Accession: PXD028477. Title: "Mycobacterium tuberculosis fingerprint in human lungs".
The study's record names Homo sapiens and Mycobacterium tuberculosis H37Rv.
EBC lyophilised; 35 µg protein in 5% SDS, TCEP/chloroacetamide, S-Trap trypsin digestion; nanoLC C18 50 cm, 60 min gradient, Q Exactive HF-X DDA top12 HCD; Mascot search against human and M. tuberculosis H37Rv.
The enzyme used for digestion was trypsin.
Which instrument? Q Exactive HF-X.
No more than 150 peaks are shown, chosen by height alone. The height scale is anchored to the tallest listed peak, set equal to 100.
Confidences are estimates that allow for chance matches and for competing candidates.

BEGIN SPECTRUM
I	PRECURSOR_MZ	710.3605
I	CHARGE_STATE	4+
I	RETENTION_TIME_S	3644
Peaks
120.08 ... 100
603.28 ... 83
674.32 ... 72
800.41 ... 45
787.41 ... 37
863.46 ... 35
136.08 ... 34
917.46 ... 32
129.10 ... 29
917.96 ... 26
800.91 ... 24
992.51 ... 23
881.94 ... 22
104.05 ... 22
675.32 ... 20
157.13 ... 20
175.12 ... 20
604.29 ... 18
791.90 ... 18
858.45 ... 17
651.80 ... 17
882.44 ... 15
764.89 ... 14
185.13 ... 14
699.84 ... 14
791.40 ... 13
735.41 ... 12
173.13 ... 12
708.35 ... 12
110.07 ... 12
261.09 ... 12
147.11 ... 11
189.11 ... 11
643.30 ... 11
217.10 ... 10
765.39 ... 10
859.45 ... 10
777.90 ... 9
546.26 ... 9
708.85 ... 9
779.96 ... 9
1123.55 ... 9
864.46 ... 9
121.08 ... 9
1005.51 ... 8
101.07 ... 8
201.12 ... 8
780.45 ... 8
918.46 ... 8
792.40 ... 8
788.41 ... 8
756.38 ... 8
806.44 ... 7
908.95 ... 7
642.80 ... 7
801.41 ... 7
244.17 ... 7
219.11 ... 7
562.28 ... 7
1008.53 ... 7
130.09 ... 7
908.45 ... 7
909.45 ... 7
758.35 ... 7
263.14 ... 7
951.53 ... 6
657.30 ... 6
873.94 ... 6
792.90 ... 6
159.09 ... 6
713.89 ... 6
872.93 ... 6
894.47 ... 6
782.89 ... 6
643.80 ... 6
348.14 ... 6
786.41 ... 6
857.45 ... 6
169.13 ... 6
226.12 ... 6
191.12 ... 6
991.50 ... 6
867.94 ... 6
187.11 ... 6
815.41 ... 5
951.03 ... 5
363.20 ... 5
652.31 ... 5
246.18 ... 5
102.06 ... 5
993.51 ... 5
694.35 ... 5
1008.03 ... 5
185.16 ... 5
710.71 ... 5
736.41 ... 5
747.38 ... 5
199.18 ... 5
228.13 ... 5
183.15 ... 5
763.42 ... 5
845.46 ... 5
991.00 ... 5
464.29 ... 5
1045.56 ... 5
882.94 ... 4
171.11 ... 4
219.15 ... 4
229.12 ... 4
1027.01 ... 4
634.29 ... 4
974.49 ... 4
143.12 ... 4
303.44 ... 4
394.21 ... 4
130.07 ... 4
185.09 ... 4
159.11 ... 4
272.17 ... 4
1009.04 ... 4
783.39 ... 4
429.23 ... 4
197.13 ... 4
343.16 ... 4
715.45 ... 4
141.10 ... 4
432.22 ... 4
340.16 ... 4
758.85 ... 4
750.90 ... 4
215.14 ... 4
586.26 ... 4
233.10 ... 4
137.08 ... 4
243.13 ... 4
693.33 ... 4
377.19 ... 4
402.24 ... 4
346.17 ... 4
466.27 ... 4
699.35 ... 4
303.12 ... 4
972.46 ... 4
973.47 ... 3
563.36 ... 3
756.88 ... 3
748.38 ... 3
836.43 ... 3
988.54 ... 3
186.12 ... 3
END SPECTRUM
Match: EGSQGSHVYTK(+57.02)ALLAYAFALAGNQER
Reliability: 0.25
Not ruled out: EGSQGSH(+57.02)VYTKALLAYAFALAGNQER (prob. 0.25); (+57.02)-EGSQGSHVYTKALLAYAFALAGNQER (prob. 0.15); E(+57.02)GSQGSHVYTKALLAYAFALAGNQER (prob. 0.05); other (prob. 0.30)
Same sequence; the site is what is uncertain.
Observed mass: 2837.413 Da
Annotation (first sequence):
mz,ion
101.07,Imm-Q
102.06,a1+
110.07,Imm-H
120.08,Imm-F
121.08,Imm-F M+1
136.08,Imm-Y
137.08,Imm-Y M+1
157.13,internal-AL-CO
175.12,y1+
185.13,internal-AL
191.12,internal-AF-CO
219.11,internal-AF
263.14,internal-VY
394.21,y7++
432.22,y3+
546.26,y4+
586.26,y5-NH3+
603.28,y5+
604.29,y5+ M+1
642.80,b12-H2O++
643.30,b12-NH3++
643.80,b12-NH3++ M+1
651.80,b12++
652.31,b12++ M+1
657.30,y6-NH3+
674.32,y6+
675.32,y6+ M+1
699.35,b13-H2O++
699.84,b13-NH3++
708.35,b13++
708.85,b13++ M+1
756.38,b14-NH3++
756.88,b14-NH3++ M+1
764.89,b14++
765.39,b14++ M+1
787.41,y7+
788.41,y7+ M+1
791.40,b15-H2O++
791.90,b15-NH3++
792.40,b15-NH3++ M+1
792.90,b15-NH3++ M+2
800.41,b15++
800.91,b15++ M+1
801.41,b15++ M+2
858.45,y8+
859.45,y8+ M+1
872.93,b16-H2O++
881.94,b16++
882.44,b16++ M+1
882.94,b16++ M+2
908.45,b17-H2O++
908.95,b17-H2O++ M+1
909.45,b17-H2O++ M+2
917.46,b17++
917.96,b17++ M+1
918.46,b17++ M+2
991.00,b18++
991.50,b18++ M+1
1005.51,y9+